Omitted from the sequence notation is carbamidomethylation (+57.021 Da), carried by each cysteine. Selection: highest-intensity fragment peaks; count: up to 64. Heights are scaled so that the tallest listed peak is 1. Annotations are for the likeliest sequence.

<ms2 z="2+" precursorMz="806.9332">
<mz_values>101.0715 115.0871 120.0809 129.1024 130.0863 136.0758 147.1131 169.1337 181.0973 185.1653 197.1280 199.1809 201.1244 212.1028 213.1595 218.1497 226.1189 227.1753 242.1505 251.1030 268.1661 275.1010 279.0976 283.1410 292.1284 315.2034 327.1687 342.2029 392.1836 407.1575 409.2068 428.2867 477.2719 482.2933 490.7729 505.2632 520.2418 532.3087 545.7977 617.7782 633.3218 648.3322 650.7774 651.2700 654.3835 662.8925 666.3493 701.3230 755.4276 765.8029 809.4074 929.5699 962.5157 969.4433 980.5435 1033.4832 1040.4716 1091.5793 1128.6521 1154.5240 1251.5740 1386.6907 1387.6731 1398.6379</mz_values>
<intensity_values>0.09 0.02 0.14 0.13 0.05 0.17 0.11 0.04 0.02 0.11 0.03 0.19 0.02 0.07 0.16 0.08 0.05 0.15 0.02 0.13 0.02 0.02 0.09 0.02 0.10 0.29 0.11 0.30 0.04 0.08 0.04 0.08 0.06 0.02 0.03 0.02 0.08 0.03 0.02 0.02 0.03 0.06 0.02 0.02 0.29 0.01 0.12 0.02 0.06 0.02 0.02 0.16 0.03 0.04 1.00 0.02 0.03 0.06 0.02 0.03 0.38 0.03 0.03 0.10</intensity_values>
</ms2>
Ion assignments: 147.11 y1 +K; 218.15 y2 +A; 315.20 y3 +P; 428.29 y4 +L; 654.38 y6 +PE; 755.43 y7 +T; 980.54 y9 +PQ; 490.77 y9++; 1386.69 y12 +DYQ; 227.18 b2 +IL; 342.20 b3 +D; 505.26 b4 +Y; 633.32 b5 +Q; 129.10 y1-H2O; 130.09 y1-NH3; 201.12 y2-NH3; 962.52 y9-H2O; 1091.58 y10-NH3; 545.80 y10-H2O++; 199.18 a2; 477.27 a4; 226.12 QP internal; 251.10 DY-CO internal; 279.10 DY internal; 292.13 YQ internal; 327.17 PQT internal; 392.18 LDY internal; 407.16 DYQ internal; 520.24 LDYQ internal; 666.35 PQTPEL internal; 101.07 imm Q; 136.08 imm Y
Top candidate: ILDYQPQTPELPAK
Probability correct: 0.99
Calculated monoisotopic mass: 1611.8508 Da
Matched intensity: 70%
Bond coverage: 10 of 13
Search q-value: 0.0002
Protein match: Intraflagellar transport complex B protein 46 C terminal (Tb06.5F5.860, Q583M4)
Location: 241-254
Order taken from the database: P6-Q7, P9-E10

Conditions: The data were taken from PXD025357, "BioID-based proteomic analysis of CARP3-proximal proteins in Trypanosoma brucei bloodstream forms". The origin of the sample is Trypanosoma brucei. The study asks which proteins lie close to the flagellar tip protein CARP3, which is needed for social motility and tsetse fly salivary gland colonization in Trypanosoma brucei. Experimental condition: material: cells; time: bloodstream form. Enzymatic digestion was performed using trypsin. The instrument in this experiment was Q Exactive. The peak lists were processed by MaxQuant, which moves fragments of known charge to their 1+ m/z.